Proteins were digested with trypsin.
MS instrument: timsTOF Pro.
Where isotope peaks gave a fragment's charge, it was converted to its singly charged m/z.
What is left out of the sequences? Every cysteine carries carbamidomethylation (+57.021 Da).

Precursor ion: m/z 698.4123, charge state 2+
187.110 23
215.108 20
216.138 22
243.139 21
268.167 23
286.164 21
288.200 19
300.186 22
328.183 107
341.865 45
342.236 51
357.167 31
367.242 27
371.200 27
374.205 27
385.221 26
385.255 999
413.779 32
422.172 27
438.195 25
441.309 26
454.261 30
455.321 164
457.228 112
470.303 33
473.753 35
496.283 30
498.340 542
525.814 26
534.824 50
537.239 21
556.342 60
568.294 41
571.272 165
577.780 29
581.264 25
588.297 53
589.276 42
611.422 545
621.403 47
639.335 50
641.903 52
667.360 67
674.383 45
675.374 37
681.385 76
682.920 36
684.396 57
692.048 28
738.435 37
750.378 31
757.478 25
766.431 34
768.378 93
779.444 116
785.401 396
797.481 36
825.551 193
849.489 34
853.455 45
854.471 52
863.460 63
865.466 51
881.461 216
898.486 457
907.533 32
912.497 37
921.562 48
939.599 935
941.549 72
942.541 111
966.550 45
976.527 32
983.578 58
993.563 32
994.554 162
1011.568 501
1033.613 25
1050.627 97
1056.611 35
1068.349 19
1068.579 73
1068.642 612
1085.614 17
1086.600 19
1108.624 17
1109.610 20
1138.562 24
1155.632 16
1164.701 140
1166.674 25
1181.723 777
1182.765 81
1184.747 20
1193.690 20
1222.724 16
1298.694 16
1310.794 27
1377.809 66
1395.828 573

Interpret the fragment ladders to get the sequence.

The precursor at m/z 698.4123 with charge 2+ has a neutral mass of 1394.810 Da.

y series (read from the C-terminus; start 19.018, water plus a proton):
y2 288.200: +269.182 = a gap that fits L/I + R (order open)
y3 385.255: +97.055 = P
y4 498.340: +113.085 = L/I
y5 611.422: +113.082 = L/I
y 825.551: +214.129 = a gap that fits L/I + T (order open)
y 939.599: +114.048 = N
y 1068.642: +129.043 = E
y 1181.723: +113.081 = L/I
Last y -> MH+ (whole peptide): 214.09 = a gap that fits D + V (order open)

The b ladder begins at 1.007 (a proton) and is read from the N-terminus:
b 328.183: +327.176 = a gap of unknown composition
b 457.228: +129.045 = E
b 571.272: +114.044 = N
b 785.401: +214.129 = a gap that fits L/I + T (order open)
b 898.486: +113.085 = L/I
b 1011.568: +113.082 = L/I
b 1108.624: +97.056 = P
From: last b ion; to: whole peptide (MH+ - H2O); difference: 269.18 = a gap that fits L/I + R (order open)

Combined: {214.09}LEN{214.129}LLP{269.182}. These steps give only the mass of each gap. L = Leu or Ile.

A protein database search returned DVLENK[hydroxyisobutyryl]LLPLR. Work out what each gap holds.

The gap of 214.09 is DV, calculated 214.095.
The gap of 214.129 is K[hydroxyisobutyryl], calculated 214.132.
The gap of 269.182 is LR, calculated 269.185.
The whole peptide comes to 1394.813 Da, against 1394.810 measured.

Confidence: 0.90
Identified fragments:
288.200 y2
385.255 y3
498.340 y4
611.422 y5
825.551 y6
939.599 y7
470.303 y7++
1068.642 y8
534.824 y8++
1181.723 y9
328.183 b3
457.228 b4
571.272 b5
785.401 b6
898.486 b7
1011.568 b8
1108.624 b9
367.242 y3-H2O
1050.627 y8-H2O
525.814 y8-H2O++
1164.701 y9-NH3
768.378 b6-NH3
881.461 b7-NH3
993.563 b8-H2O
994.554 b8-NH3
187.110 a2
983.578 a8
441.309 int K[hydroxyisobutyryl]LL